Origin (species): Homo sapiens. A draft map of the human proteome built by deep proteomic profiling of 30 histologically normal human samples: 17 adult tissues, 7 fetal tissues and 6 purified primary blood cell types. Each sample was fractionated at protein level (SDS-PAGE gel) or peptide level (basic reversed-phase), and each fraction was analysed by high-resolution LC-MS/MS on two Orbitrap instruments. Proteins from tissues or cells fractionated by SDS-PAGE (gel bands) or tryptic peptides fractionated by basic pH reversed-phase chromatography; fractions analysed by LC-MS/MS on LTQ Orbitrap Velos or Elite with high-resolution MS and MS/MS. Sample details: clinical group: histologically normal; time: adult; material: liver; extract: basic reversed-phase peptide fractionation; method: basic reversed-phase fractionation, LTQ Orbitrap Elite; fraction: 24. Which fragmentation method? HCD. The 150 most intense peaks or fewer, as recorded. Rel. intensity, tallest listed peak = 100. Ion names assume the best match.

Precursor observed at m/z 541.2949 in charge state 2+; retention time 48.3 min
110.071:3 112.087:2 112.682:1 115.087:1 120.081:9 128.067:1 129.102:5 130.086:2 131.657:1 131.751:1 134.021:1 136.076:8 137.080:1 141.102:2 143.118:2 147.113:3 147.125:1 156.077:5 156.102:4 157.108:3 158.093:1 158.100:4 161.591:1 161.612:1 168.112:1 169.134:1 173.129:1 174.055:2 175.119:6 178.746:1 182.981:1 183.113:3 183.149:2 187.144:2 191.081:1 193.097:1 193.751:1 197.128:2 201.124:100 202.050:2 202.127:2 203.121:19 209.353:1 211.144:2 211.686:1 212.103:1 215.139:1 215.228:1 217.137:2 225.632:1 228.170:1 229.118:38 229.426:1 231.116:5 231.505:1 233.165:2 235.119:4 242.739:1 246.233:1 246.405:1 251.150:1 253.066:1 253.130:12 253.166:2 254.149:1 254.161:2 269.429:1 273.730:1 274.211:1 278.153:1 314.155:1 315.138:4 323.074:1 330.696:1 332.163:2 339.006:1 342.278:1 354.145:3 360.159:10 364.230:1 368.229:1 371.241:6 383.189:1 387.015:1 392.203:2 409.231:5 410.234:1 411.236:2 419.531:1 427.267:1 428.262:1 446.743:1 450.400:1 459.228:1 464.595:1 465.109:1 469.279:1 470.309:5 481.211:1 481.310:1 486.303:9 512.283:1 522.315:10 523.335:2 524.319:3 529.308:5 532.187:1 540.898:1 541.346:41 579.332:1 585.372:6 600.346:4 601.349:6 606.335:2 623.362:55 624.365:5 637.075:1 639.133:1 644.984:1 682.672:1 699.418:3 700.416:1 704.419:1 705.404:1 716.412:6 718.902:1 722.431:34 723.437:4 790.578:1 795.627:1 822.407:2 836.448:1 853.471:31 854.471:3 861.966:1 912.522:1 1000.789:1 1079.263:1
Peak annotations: y1 +H at 156.08, y2 +P at 253.13, y3 +R at 409.23, y4 +I at 522.32, y5 +T at 623.36, y6 +V at 722.43, y7 +M at 853.47, b2 +DI at 229.12, b3 +M at 360.16, b4 +V at 459.23, y2-H2O at 235.12, y3-NH3 at 392.20, y5-NH3 at 606.34, y6-H2O at 704.42, y6-NH3 at 705.40, y7-NH3 at 836.45, a2 at 201.12, a3 at 332.16, internal-TI-CO at 187.14, internal-TI-H2O at 197.13, internal-MV-CO at 203.12, internal-TI at 215.14, internal-MV at 231.12, internal-RP at 254.16, internal-TIR at 371.24, internal-VTIR at 470.31, imm. H at 110.07, imm. R-NH3 at 112.09, a2 13C at 202.13, y3 13C at 410.23, y5 13C at 624.37, y6 13C at 723.44, y7 13C at 854.47
Best hit: DIMVTIRPH (prob. 99%)
PTMs: none | Calculated mass: 1080.5750 Da | Intensity explained: 63% | Bonds covered: 7 of 8 | Order not shown by the fragments: D1-I2